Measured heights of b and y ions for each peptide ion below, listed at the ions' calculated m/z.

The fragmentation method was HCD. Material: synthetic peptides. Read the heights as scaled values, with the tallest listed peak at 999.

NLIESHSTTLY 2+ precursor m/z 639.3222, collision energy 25
1050.510[999] = y9
182.081[939] = y1
228.134[669] = b2
983.479[669] = b9
937.426[509] = y8
295.165[410] = y2
1096.563[380] = b10
341.218[300] = b3
882.432[220] = b8
808.384[150] = y7
492.243[110] = b9^2+
396.213[50] = y3
721.352[40] = y6
781.384[40] = b7

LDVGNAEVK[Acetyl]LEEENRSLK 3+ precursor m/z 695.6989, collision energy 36
1117.585[999] = y9
1004.501[839] = y8
229.118[779] = b2
1287.690[769] = y10
875.458[470] = y7
879.455[470] = y15^2+
1386.759[390] = y11
644.349[320] = y10^2+
693.883[310] = y11^2+
986.503[250] = y17^2+
928.989[230] = y16^2+
746.416[210] = y6
617.373[200] = y5
793.923[200] = y13^2+
758.404[180] = y12^2+
147.113[170] = y1
1515.801[130] = y12
503.330[70] = y4
850.944[70] = y14^2+
570.288[50] = b6
502.754[40] = y8^2+

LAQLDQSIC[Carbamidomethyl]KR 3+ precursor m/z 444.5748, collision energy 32
175.119[999] = y1
906.446[749] = y7
663.361[599] = y5
791.419[559] = y6
463.245[460] = y3
1019.530[380] = y8
510.269[350] = y8^2+
576.329[340] = y4
453.727[280] = y7^2+
609.817[260] = y10^2+
185.128[250] = b2
574.298[160] = y9^2+
303.214[150] = y2
313.187[140] = b3
396.213[140] = y6^2+

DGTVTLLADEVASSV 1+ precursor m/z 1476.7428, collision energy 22
1114.563[999] = b11
1185.600[789] = b12
1015.494[639] = b10
1272.632[330] = b13
700.388[280] = b7
771.425[240] = b8
886.452[150] = b9
1359.664[110] = b14
777.362[100] = y8
890.447[100] = y9
587.304[90] = b6
1003.531[40] = y10
1104.578[40] = y11

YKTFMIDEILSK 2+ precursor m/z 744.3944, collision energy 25
1196.623[999] = y10
292.166[979] = b2
1095.575[320] = y9
662.863[300] = y11^2+
948.507[240] = y8
817.467[230] = y7
393.213[220] = b3
704.383[210] = y6
234.145[200] = y2
347.229[110] = y3
589.356[100] = y5
540.282[90] = b4
671.322[90] = b5
784.406[90] = b6
147.113[70] = y1
460.313[70] = y4
1254.644[70] = b10
1141.560[60] = b9
899.433[50] = b7
1028.476[30] = b8
1341.676[30] = b11

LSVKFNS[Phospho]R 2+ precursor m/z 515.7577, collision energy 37
201.123[999] = b2
175.119[490] = y1
603.229[140] = y4
731.324[100] = y5
575.355[60] = b5

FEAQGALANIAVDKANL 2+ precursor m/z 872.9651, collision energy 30
277.118[999] = b2
560.304[529] = y5
730.409[529] = y7
348.155[400] = b3
1028.573[400] = y10
1269.716[350] = y13
957.536[300] = y9
1141.658[290] = y11
659.372[280] = y6
445.277[270] = y4
476.214[190] = b4
604.273[170] = b6
843.493[150] = y8
246.145[110] = y2
717.357[110] = b7
1015.521[110] = b10
1212.695[110] = y12
1468.812[90] = y15
533.235[80] = b5
788.394[70] = b8
902.437[70] = b9
734.910[50] = y15^2+
1397.775[50] = y14
317.182[40] = y3
1086.558[40] = b11
1185.626[30] = b12
1499.785[30] = b15
132.102[20] = y1
750.396[20] = b15^2+
807.418[20] = b16^2+

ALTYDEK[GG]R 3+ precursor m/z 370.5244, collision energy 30
661.326[999] = y4
546.299[280] = y3
824.390[230] = y5
185.128[200] = b2
417.257[200] = y2
175.119[190] = y1
412.698[70] = y5^2+
925.437[50] = y6

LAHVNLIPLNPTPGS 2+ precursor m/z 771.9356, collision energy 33
260.124[999] = y3
761.467[559] = b7
648.383[400] = b6
535.299[120] = b5
322.187[110] = b3
1085.647[110] = b10
421.256[90] = b4
458.225[80] = y5
782.404[60] = y8
971.604[50] = b9
1283.747[50] = b12
361.172[30] = y4
429.763[20] = b8^2+
572.267[20] = y6
858.520[20] = b8
163.071[10] = y2

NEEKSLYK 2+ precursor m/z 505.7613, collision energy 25
767.430[999] = y6
244.093[509] = b2
147.113[500] = y1
510.292[430] = y4
638.387[310] = y5
310.176[280] = y2
448.740[280] = y7^2+
864.410[260] = b7
373.135[200] = b3
701.346[140] = b6
896.472[140] = y7
423.260[70] = y3
384.219[30] = y6^2+
588.262[30] = b5

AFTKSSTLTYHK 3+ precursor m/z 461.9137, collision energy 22
583.314[999] = y10^2+
548.283[480] = y4
656.848[260] = y11^2+
723.367[200] = b7
219.113[170] = b2
447.235[150] = y3
661.367[110] = y5
331.187[90] = y5^2+
532.790[90] = y9^2+
274.645[80] = y4^2+
936.479[80] = y8
284.172[60] = y2
469.253[40] = b9^2+
836.451[40] = b8
937.499[40] = b9
147.113[30] = y1
468.743[30] = y8^2+
619.314[30] = b11^2+
320.160[20] = b3
381.711[20] = y6^2+
622.320[20] = b6
762.414[20] = y6
362.187[10] = b7^2+
849.446[10] = y7